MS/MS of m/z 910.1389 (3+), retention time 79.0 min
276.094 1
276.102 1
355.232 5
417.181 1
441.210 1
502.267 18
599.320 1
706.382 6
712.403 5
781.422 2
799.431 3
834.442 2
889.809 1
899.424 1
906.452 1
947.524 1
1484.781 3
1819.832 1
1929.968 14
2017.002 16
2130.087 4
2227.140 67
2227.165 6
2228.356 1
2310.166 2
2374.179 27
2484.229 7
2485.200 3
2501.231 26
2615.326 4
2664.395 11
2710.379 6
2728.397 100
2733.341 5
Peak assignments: 706.38 [y6], 834.44 [y7 +Q], 947.52 [y8 +L], 1484.78 [y13], 1929.97 [y17], 2017.00 [y18 +S], 2130.09 [y19 +I], 2227.14 [y20 +P], 2374.18 [y21 +M[Oxidation]], 2615.33 [y23 +LQ], 355.23 [b3 +LLQ], 502.27 [b4 +M[Oxidation]], 599.32 [b5 +P], 712.40 [b6 +I], 799.43 [b7 +S], 2310.17 [y21-64], 2484.23 [y22-18], 2485.20 [y22-17], 781.42 [b7-18], 2728.40 [p], 276.10 [internal QM[Oxidation]]
Assignment: LLQM[Oxidation]PISPNAYADITHLQPGTLYR (probable)
Mods: oxidation on M4
Chemical formula: C123H194N32O36S
Precursor mass error: -3.9 ppm
Explained intensity: 82%
Backbone bonds with an ion: 10 of 23
Source protein: Fibronectin (fn1b, A0A8C9ZX75)
Observed mass: 2727.395 Da

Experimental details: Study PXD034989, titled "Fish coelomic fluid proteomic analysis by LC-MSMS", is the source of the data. The protein sample was treated with trypsin for digestion. The data come from timsTOF Pro.